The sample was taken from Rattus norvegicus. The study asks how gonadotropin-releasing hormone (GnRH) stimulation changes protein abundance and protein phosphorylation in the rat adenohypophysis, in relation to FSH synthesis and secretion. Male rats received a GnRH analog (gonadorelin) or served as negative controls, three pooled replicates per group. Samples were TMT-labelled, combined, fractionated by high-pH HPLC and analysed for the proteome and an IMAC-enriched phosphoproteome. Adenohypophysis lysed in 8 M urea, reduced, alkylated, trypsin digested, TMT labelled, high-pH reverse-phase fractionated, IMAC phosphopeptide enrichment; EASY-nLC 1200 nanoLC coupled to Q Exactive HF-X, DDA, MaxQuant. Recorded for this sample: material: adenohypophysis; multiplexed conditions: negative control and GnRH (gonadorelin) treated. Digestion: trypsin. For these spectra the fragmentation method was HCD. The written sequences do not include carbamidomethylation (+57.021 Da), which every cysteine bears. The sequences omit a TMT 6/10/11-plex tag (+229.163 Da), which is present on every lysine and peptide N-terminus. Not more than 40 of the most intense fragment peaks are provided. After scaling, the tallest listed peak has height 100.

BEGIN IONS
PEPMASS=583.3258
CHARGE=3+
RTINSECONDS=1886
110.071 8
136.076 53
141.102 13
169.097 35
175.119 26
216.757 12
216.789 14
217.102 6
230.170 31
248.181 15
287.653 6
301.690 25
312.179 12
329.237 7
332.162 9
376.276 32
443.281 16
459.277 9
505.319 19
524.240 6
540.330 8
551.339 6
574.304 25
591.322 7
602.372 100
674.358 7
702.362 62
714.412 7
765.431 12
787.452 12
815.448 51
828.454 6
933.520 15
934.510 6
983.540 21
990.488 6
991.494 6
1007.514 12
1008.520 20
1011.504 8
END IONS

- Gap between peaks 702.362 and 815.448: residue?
  With a residue mass of 113.084, leucine or isoleucine (L/I) matches the gap of 113.086.

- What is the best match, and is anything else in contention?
  TQDQLPAYPEK (0.99)

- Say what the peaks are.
  - immonium Y, 136.076
- internal PA-CO, 141.102
- internal PA, 169.097
- cleaved tag, 230.170
- y3++, 301.690
- internal PAY, 332.162
- y1, 376.276
- b2, 459.277
- y2, 505.319
- b3, 574.304
- y3, 602.372
- b4, 702.362
- y4, 765.431
- a5, 787.452
- b5, 815.448
- y6, 933.520
- b7, 983.540